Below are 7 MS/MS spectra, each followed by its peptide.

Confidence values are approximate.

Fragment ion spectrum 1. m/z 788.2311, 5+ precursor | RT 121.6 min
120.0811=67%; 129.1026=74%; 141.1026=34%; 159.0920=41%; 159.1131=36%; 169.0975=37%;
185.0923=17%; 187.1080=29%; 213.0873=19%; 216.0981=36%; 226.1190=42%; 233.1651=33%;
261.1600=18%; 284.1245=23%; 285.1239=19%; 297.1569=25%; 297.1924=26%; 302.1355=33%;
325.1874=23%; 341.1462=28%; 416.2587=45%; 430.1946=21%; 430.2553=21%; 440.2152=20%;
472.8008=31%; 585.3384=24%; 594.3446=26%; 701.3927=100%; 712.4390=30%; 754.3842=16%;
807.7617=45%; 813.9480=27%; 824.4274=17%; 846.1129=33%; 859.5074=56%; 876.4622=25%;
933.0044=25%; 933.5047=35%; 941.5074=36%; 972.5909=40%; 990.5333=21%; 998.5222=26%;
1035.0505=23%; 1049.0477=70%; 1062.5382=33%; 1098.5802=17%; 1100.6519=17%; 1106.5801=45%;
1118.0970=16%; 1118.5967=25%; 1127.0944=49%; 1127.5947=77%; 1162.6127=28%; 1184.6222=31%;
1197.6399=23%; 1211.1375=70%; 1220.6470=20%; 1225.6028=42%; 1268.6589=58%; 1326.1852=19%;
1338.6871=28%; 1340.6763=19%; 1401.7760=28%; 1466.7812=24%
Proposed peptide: DKKLNLFIGASVDPAGVTMIDAVKIYGKTKEQFGWP, 0.90
Modified residues: none | Theoretical neutral mass: 3936.0859 Da | Precursor mass error: +8.4 ppm | Cleavages seen: 12 of 35
Fragment assignments: Imm-F (120.08), Imm-W (159.09), int GAS (216.10), b2-H2O (226.12), int DPA (284.12), int SVD (302.14), int PAGV (325.19), int DPAG (341.15), b7++ (430.26), b11-H2O++ (585.34), b11++ (594.34), b13++ (701.39), b6 (712.44), b16++ (813.95), y23+++ (846.11), b7 (859.51), b8 (972.59), y17++ (990.53), b10 (1100.65), y19++ (1106.58), y21++ (1184.62), y22-H2O++ (1211.14), y23++ (1268.66), y24++ (1326.19), y11 (1340.68), b13 (1401.78)

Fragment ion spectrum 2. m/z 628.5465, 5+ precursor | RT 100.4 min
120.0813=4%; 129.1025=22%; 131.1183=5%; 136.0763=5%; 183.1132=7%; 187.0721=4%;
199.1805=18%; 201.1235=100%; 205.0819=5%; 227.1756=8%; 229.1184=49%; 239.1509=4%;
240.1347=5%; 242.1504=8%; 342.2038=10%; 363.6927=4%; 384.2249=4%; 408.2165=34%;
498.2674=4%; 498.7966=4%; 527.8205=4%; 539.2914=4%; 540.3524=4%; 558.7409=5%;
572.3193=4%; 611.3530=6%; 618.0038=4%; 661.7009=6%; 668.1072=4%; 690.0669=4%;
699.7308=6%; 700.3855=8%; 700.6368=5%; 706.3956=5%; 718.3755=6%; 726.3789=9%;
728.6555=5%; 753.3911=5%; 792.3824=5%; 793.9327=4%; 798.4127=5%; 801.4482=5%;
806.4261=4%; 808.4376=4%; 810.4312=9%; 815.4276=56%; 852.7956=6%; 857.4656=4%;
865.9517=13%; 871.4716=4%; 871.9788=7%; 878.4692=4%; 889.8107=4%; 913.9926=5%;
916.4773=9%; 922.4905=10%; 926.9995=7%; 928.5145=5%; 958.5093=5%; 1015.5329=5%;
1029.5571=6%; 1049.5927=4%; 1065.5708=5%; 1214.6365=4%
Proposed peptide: DLILQKGITQNALDYMKKHIPSAKNLDA, 0.90
Modified residues: none | Theoretical neutral mass: 3137.6907 Da | Precursor mass error: +1.7 ppm | Cleavages seen: 13 of 27
Fragment assignments: Imm-Y (136.08), y2-H2O (187.07), int LI-CO (199.18), a2 (201.12), y2 (205.08), int LI (227.18), b2 (229.12), int LQ (242.15), b3 (342.20), int PSAK (384.22), y8++ (408.22), int PSAKN (498.27), y14+++ (539.29), int PSAKNL (611.35), y7 (718.38), y20+++ (753.39), y14++ (808.44), y8 (815.43), y23+++ (852.80), y15++ (865.95), y16++ (922.49), y9 (928.51), y10 (1065.57), y22++ (1214.64)

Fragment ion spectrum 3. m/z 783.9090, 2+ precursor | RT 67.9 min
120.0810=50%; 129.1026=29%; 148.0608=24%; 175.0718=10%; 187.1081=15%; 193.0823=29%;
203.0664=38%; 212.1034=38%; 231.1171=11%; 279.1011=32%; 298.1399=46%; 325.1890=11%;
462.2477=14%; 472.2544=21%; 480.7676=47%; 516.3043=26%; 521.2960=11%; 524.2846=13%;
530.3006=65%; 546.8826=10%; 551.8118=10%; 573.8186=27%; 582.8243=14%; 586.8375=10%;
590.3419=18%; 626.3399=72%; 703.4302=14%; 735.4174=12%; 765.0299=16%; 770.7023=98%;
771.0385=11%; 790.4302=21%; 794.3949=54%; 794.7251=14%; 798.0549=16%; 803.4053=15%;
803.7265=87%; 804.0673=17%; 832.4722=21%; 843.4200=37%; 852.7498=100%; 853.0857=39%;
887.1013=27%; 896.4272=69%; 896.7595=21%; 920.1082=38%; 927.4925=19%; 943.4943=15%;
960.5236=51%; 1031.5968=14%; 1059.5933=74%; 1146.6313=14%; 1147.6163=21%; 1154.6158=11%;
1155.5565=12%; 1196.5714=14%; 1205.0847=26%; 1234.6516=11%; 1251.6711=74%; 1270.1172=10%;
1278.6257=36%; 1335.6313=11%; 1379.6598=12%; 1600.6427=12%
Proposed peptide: DSIPNLHKLEQVSS, 0.99
Modified residues: none | Theoretical neutral mass: 1565.8049 Da | Precursor mass error: -0.9 ppm | Cleavages seen: 7 of 13
Fragment assignments: a2 (175.07), y2 (193.08), b2 (203.07), b3-H2O (298.14), y11++ (626.34), y7 (790.43), y8 (927.49), b10 (1147.62), y10 (1154.62), y11-NH3 (1234.65), y11 (1251.67)

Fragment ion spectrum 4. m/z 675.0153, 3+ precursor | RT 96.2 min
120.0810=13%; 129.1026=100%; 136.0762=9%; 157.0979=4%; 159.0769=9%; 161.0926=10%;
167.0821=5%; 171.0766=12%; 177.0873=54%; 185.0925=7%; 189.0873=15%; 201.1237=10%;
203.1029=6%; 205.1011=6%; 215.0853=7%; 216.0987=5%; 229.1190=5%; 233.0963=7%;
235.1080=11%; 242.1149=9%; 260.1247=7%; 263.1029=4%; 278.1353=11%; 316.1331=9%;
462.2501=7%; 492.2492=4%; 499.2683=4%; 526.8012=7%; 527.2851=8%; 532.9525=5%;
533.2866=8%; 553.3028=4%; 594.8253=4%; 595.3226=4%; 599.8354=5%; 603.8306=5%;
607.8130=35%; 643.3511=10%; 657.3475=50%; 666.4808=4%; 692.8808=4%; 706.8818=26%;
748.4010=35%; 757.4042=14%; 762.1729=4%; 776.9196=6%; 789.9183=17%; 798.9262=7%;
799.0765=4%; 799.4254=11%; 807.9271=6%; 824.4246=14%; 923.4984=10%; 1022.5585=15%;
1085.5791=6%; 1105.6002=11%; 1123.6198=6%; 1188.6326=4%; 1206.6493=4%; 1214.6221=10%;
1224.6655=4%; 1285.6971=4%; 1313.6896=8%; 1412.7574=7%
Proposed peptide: DFKPGDRVAVEVVTTMTSA, 0.90
Modified residues: none | Theoretical neutral mass: 2022.0092 Da | Precursor mass error: +7.3 ppm | Cleavages seen: 9 of 18
Fragment assignments: Imm-F (120.08), y2-H2O (159.08), int TS-CO (161.09), int TS-H2O (171.08), y2 (177.09), int TT-H2O (185.09), int TS (189.09), int VT (201.12), int TT (203.10), int TM-CO (205.10), int TM-H2O (215.09), int VE (229.12), int TM (233.10), a2 (235.11), y3-H2O (260.12), b2 (263.10), y3 (278.14), b11++ (607.81), b12++ (657.35), b13++ (706.88), b14-H2O++ (748.40), b14++ (757.40), b15-H2O++ (798.93), b15-H2O++ isotope (799.43), b15++ (807.93), b10 (1085.58), b11 (1214.62), a12 (1285.70), b12 (1313.69), b13 (1412.76)

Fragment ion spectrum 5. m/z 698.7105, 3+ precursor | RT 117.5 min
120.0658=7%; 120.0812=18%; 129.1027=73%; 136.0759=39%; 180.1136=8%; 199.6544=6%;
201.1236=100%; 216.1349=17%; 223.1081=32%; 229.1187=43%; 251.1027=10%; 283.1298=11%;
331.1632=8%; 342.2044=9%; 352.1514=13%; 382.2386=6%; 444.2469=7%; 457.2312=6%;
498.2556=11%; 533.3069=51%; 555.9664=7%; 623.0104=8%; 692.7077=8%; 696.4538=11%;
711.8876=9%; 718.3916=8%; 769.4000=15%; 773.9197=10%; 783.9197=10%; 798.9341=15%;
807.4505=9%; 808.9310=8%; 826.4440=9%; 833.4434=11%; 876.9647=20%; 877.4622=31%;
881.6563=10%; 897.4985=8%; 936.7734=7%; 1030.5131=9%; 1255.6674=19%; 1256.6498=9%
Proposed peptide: DIISKDIEDLRNALKSYT, 0.99
Modified residues: none | Theoretical neutral mass: 2093.1004 Da | Precursor mass error: +4.4 ppm | Cleavages seen: 9 of 17
Fragment assignments: y1 (120.07), Imm-Y (136.08), a2 (201.12), int SK (216.13), int SY-CO (223.11), b2 (229.12), int SY (251.10), y2 (283.13), int SKD (331.16), b3 (342.20), y3-H2O (352.15), int ISKD (444.25), y4 (498.26), y9++ (533.31), parent-H2O+++ (692.71), y12++ (711.89), y13++ (769.40), b14++ (798.93), y14++ (833.44), y15++ (876.96), y15++ isotope (877.46), b16-H2O++ (897.50)

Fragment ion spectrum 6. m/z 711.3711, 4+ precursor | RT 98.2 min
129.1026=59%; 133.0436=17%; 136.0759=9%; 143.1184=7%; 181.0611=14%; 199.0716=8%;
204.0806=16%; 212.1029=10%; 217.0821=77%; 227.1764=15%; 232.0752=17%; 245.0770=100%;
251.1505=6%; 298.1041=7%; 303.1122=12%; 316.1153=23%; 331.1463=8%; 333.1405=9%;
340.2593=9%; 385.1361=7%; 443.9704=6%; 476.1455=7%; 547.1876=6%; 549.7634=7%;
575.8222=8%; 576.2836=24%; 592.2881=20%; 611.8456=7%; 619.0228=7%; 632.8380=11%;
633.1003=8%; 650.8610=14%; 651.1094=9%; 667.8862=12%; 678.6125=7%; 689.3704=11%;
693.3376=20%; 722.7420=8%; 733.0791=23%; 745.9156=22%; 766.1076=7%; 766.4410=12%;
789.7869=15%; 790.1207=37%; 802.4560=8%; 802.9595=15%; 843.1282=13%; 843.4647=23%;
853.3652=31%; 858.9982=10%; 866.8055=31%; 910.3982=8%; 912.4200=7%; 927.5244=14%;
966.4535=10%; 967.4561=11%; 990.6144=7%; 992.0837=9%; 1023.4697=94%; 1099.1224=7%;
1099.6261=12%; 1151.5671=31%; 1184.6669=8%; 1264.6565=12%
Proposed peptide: DEAC[Carbamidomethyl]AVSQKHLILLIKGLC[Carbamidomethyl]TGC[Carbamidomethyl]SRL, 0.99
Modified residues: carbamidomethylation on C4, carbamidomethylation on C19 and carbamidomethylation on C22 | Theoretical neutral mass: 2841.4663 Da | Precursor mass error: -3.9 ppm | Cleavages seen: 17 of 24
Fragment assignments: Imm-C(cam) (133.04), int AC[Carbamidomethyl]-CO (204.08), a2 (217.08), int LI (227.18), int AC[Carbamidomethyl] (232.08), b2 (245.08), int HL (251.15), b3-H2O (298.10), int AC[Carbamidomethyl]A (303.11), b3 (316.12), int C[Carbamidomethyl]AV (331.15), int LIL (340.26), b4 (476.15), b5 (547.19), y10++ (576.28), y5 (592.29), y11++ (632.84), y12++ (689.37), y6 (693.34), y19+++ (733.08), y13++ (745.92), y20+++ (766.11), y20+++ isotope (766.44), y21+++ (789.79), y21+++ isotope (790.12), y14++ (802.46), y14++ isotope (802.96), y22+++ (843.13), y22+++ isotope (843.46), y7 (853.37), y15++ (859.00), y23+++ (866.81), y16++ (927.52), y8 (966.45), y8 isotope (967.46), y9 (1023.47), y19++ (1099.12), y19++ isotope (1099.63), y10 (1151.57), y11 (1264.66)

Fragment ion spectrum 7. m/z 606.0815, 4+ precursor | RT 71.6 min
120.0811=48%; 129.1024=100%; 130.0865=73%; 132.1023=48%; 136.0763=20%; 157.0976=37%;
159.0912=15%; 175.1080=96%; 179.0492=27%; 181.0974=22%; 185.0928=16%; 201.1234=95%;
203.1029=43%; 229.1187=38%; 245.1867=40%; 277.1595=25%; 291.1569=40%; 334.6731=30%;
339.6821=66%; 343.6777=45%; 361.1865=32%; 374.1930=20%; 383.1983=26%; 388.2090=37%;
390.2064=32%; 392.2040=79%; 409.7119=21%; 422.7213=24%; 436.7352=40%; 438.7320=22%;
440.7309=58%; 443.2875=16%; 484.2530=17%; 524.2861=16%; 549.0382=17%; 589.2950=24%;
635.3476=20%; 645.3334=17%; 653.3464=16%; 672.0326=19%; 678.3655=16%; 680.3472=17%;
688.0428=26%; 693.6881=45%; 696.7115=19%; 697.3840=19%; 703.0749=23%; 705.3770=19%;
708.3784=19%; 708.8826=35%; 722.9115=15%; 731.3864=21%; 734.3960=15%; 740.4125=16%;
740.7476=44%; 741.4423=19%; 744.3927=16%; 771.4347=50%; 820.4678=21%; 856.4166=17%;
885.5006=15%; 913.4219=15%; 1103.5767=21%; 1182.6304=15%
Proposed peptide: TTTERPPPPPLSMSKKETPTLL, 0.90
Modified residues: none | Theoretical neutral mass: 2420.2985 Da | Precursor mass error: -0.7 ppm | Cleavages seen: 9 of 21
Fragment assignments: y1 (132.10), a2 (175.11), b2-H2O (185.09), b2 (203.10), y2 (245.19), b6-H2O++ (334.67), b6++ (343.68), b7-H2O++ (383.20), b7++ (392.20), b8++ (440.73), y4 (443.29), int TERP (484.25), b5 (589.30), y13++ (722.91), y20+++ (740.41), y14++ (771.43)

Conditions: Digestion of the proteins employed Asp-N. Run on Orbitrap Exploris 480, fragmented with HCD.